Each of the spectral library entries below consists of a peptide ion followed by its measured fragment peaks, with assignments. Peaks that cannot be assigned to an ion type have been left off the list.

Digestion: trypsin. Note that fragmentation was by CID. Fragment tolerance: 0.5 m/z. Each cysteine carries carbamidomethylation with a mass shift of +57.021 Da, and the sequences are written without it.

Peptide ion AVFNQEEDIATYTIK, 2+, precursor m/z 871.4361
361.06 / 249 (y(3))
524.11 / 300 (y(4))
560.04 / 218 (b(5))
625.19 / 356 (y(5))
696.11 / 535 (y(6))
697.11 / 289 (y(6) M+1)
786.35 / 1000 (y(13)^2)
809.31 / 150 (y(7))
862.39 / 273 (precursor-18^2)
1046.12 / 175 (b(9))
1053.14 / 350 (y(9))
1054.33 / 175 (y(9) M+1)
1117.21 / 159 (b(10))
1182.22 / 301 (y(10))
1183.21 / 246 (y(10) M+1)
Reliability: 99%

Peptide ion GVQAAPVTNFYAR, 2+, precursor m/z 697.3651
285.10 / 54 (b(3))
356.08 / 83 (b(4))
399.12 / 86 (a(5))
409.11 / 85 (y(3) or b(5)-18)
427.06 / 590 (b(5))
428.11 / 142 (b(5) M+1)
619.43 / 206 (y(11)^2)
670.16 / 58 (y(5))
724.14 / 32 (b(8))
967.23 / 1000 (y(8))
968.16 / 684 (y(8) M+1)
Reliability: 99%

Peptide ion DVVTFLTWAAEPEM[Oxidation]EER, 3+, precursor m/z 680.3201
314.03 / 177 (b(3))
403.60 / 872 (y(6)^2)
415.08 / 148 (b(4) or y(3)-18)
468.29 / 147 (y(7)^2)
503.68 / 158 (y(8)^2)
517.51 / 208 (b(9)^2)
539.10 / 614 (y(9)^2)
617.26 / 327 (b(11)^2)
632.24 / 367 (y(10)^2)
813.03 / 231 (y(13)^2)
863.70 / 536 (y(14)^2)
912.89 / 1000 (y(15)^2)
Reliability: 99%

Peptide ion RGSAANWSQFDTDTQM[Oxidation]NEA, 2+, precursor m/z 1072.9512
743.10 / 527 (b(7))
744.11 / 189 (b(7) M+1)
830.18 / 207 (b(8))
925.09 / 170 (y(8))
958.14 / 389 (b(9))
959.18 / 259 (b(9) M+1)
1028.35 / 1000 (b(18)^2)
1063.74 / 184 (precursor-18^2)
1105.16 / 269 (b(10))
1106.14 / 226 (b(10) M+1)
1187.08 / 175 (y(10))
1220.19 / 354 (b(11))
1221.18 / 215 (b(11) M+1)
1436.22 / 157 (b(13))
Reliability: 99%